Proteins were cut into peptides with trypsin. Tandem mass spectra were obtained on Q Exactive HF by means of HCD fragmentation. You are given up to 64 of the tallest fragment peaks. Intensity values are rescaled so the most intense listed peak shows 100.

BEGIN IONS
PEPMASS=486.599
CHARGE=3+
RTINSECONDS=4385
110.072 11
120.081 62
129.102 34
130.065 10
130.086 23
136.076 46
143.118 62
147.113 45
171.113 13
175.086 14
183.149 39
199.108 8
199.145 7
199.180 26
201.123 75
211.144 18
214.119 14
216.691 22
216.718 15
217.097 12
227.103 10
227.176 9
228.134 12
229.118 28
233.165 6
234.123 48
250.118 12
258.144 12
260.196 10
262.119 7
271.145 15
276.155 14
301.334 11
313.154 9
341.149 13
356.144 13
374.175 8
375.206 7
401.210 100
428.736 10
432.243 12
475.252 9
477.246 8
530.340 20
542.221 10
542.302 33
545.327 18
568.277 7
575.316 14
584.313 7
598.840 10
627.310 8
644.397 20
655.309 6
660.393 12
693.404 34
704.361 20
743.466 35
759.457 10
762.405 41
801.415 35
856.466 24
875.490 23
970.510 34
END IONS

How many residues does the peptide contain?
It contains 11 residues.

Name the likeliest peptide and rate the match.
NFLINYYNRIK
P(correct): 99%

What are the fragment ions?
120.081  immonium F
234.123  a2
136.076  immonium Y
147.113  y1
970.510  y7
693.404  y5
129.102  y1-H2O
542.302  y8++
856.466  y6
130.086  y1-NH3
530.340  y4
260.196  y2
598.840  y9++
428.736  y6++
477.246  y7-NH3++
375.206  b3
584.313  b5-H2O
262.119  b2

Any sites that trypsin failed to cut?
After R9; 1 in total.

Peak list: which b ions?
b2 and b3.

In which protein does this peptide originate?
Sorting nexin-5 (Snx5, Q9D8U8), residues 214 to 224.

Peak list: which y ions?
y1, y2, y4, y5, y6, y7, y8 and y9.